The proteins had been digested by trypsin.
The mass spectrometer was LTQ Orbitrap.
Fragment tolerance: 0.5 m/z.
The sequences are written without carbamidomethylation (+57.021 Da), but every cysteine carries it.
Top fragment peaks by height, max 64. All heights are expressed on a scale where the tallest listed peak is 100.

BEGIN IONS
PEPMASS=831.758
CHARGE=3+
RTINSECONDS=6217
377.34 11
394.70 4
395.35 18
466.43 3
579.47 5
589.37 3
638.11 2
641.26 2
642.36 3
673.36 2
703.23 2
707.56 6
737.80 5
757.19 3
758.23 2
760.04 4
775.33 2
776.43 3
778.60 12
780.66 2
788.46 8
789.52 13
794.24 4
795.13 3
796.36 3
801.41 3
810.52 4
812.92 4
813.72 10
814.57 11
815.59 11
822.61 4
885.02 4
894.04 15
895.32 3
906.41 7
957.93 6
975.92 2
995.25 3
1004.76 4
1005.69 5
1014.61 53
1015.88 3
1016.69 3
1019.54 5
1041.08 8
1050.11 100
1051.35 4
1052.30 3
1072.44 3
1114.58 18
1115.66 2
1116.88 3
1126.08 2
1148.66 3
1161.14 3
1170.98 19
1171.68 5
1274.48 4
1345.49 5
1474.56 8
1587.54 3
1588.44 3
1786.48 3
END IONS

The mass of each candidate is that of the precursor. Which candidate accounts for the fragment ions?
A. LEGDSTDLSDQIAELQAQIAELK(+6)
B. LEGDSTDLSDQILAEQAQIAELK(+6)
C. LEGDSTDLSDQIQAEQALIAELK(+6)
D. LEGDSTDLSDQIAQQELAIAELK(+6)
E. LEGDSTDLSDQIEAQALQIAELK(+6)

(A)
How many b and y ions match? 16 for A, 12 for B, 7 for C, 9 for D and 11 for E.

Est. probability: 99%
Marked peaks: y3-H2O at 377.34, y3 at 395.35, y4 at 466.43, y5 at 579.47, b13^2 at 673.36, y6 at 707.56, b14^2 at 737.80, y7 at 778.60, y14^2 at 788.46, b17-H2O^2 at 885.02, b17^2 at 894.04, y8 at 906.41, b18^2 at 957.93, b19^2 at 1014.61, y9 at 1019.54, b20-H2O^2 at 1041.08, b20^2 at 1050.11, b21^2 at 1114.58, y21^2 at 1126.08, y10 at 1148.66, b22^2 at 1170.98, b12 at 1274.48, b13 at 1345.49, b14 at 1474.56, b15 at 1587.54, b15 isotope at 1588.44